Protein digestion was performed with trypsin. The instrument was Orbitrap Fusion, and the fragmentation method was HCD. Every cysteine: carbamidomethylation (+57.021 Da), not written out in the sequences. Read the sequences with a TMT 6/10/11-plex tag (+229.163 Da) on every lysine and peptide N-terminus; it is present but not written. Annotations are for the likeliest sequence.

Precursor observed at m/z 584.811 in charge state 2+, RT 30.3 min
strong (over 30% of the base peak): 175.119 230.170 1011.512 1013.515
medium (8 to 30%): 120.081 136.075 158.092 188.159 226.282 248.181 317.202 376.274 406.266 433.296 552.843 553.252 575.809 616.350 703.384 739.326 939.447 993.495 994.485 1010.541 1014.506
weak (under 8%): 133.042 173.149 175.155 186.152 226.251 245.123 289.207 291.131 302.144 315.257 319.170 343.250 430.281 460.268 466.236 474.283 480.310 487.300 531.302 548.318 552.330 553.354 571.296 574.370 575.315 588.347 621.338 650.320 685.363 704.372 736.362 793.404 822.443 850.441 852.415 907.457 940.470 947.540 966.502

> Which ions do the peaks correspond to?
whole tag	230.17
y1	175.12
imm. F	120.08
b5	703.38
y1-NH3	158.09
b4	616.35
b1	317.20
b8	994.49
p-H2O++	575.81
y7	739.33
y3-NH3	302.14
b5-H2O	685.36
y8	852.42
b7	907.46
b3	487.30
a4	588.35
b6	850.44
y2-NH3	245.12
b2	430.28
y4	466.24
a6	822.44
a1	289.21
a8	966.50
y3	319.17

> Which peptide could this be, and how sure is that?
SLGESFGSR (99%)

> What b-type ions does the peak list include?
b1, b2, b3, b4, b5, b6, b7 and b8.